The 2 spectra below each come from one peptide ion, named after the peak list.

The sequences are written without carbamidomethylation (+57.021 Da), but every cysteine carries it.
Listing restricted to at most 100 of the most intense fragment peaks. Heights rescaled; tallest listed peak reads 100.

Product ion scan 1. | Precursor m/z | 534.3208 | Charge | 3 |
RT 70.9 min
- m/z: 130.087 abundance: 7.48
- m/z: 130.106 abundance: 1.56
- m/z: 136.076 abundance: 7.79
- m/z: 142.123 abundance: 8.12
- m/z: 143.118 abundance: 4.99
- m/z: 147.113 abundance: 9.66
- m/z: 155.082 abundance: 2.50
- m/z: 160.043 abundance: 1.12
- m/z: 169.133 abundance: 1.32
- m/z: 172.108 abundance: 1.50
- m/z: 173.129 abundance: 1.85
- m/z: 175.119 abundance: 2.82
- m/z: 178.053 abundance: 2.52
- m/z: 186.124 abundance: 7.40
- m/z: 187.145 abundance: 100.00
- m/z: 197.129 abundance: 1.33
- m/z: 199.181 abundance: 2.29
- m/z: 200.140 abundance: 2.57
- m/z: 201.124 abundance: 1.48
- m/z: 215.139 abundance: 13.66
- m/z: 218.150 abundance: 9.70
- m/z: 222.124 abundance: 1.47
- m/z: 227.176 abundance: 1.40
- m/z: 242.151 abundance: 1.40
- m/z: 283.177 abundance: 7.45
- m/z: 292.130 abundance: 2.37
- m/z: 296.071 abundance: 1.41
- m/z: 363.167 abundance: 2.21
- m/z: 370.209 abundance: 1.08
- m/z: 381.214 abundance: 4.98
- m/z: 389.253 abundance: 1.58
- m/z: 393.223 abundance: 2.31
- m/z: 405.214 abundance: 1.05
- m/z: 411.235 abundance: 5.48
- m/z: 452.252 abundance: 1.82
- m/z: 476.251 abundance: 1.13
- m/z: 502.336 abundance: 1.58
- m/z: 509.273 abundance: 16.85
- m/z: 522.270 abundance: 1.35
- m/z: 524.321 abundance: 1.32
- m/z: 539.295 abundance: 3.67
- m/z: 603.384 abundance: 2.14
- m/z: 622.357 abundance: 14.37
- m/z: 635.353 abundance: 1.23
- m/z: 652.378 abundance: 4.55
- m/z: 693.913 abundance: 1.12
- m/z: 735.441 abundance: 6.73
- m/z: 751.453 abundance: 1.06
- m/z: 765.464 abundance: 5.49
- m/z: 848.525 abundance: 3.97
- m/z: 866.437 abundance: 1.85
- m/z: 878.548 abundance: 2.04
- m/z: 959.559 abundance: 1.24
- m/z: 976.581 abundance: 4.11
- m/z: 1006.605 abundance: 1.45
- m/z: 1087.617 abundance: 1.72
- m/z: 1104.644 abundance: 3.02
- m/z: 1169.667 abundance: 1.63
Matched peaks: 187.145 [a2], 509.273 [y5], 622.357 [y6], 215.139 [b2], 218.150 [y2], 147.113 [y1], 136.076 [imm. Y], 130.087 [y1-NH3], 283.177 [internal PGK], 186.124 [internal GK], 735.441 [y7], 411.235 [internal PGKQ], 381.214 [y3], 652.378 [internal PGKQQL], 976.581 [y9], 848.525 [y8], 539.295 [internal PGKQQ], 1104.644 [y10], 200.140 [y2-H2O], 155.082 [internal PG], 292.130 [internal GAY], 199.181 [internal LL-CO], 363.167 [internal GAYA], 452.252 [y4], 1087.617 [y10-NH3], 201.124 [y2-NH3], 242.151 [internal QL], 227.176 [internal LL], 197.129 [b2-H2O], 959.559 [y9-NH3], 693.913 [y13++], 370.209 [internal QQL], 405.214 [internal IGAY]
Candidate: TIPGKQQLLIGAYAK - 99%
Theoretical neutral mass: 1599.9348 Da
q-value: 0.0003

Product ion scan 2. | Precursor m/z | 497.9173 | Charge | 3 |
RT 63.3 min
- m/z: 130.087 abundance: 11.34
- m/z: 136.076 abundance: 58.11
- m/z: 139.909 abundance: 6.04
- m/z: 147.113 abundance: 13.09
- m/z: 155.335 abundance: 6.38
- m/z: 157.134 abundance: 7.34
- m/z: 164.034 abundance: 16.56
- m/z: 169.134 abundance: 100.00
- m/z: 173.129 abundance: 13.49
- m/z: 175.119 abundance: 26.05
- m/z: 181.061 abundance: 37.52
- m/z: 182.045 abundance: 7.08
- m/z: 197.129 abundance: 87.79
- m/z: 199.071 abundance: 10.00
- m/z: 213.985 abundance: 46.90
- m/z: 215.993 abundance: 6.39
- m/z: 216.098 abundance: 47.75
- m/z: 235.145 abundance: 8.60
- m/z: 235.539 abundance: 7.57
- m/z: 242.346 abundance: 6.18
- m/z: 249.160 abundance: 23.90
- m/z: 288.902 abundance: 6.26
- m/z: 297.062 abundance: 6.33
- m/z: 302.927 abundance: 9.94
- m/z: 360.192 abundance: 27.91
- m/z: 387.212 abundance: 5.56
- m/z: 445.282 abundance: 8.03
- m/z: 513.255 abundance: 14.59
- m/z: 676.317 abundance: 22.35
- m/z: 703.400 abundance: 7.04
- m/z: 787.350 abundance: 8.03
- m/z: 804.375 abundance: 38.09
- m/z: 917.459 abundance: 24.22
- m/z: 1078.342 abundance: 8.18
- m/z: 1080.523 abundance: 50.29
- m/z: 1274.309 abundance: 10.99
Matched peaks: 136.076 [imm. Y], 1080.523 [y8], 216.098 [b2], 804.375 [y6], 360.192 [internal PVY], 175.119 [y1], 917.459 [y7], 676.317 [y5], 513.255 [y4], 199.071 [b2-NH3], 787.350 [y6-NH3]
Candidate: SQPVYIQYSNHR - 99%
Theoretical neutral mass: 1490.7266 Da
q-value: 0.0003

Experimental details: The sample material stems from Homo sapiens. Living human cells cross-linked in situ (formaldehyde or DSS, or none), lysed, CCT immunoprecipitated with antibody, digested with trypsin; LC-MS/MS on Q Exactive HF, cross-linked peptide identification. Recorded for this sample: material: cells; treatment: in situ cross-linking with DSS; extract: anti-CCT antibody immunoprecipitation. The digesting enzyme was trypsin. Instrument used: Q Exactive HF. Fragmentation used: HCD.